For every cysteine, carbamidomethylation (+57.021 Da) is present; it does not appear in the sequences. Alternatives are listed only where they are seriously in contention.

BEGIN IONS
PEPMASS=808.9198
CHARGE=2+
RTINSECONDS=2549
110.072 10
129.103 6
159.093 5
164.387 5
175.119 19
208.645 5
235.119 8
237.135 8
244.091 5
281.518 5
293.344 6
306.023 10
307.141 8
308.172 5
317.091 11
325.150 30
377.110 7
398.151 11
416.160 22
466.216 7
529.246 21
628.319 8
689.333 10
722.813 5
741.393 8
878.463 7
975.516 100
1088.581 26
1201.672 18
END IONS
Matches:
- [Acetyl]-NCVILPHIGSATHR	90%
Chemical formula: C69H113N23O20S | Monoisotopic mass: 1615.8253 Da | Matched intensity: 69% | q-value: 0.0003 | Precursor neutral mass: 1615.825 Da | Residues whose order the peaks leave open: N1-C2, G9-H13
Peak labels:
* 110.07 = imm. H
* 175.12 = y1
* 235.12 = internal-PH
* 308.17 = internal-HIG
* 317.09 = b2
* 398.15 = b3-18
* 416.16 = b3
* 529.25 = b4
* 628.32 = y6
* 741.39 = y7
* 878.46 = y8
* 975.52 = y9
* 1088.58 = y10
* 1201.67 = y11

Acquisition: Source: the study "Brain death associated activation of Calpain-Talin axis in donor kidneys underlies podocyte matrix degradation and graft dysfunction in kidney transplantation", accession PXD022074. The sample derives from Homo sapiens. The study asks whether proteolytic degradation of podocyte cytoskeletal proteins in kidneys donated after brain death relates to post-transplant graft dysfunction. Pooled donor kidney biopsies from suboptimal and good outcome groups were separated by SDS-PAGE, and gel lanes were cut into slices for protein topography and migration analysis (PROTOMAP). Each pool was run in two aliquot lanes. Experimental condition: run type: fraction series; material: kidney cortex biopsy, pooled; fraction: gel slice 16. The digesting enzyme was trypsin. Acquired on Q Exactive HF.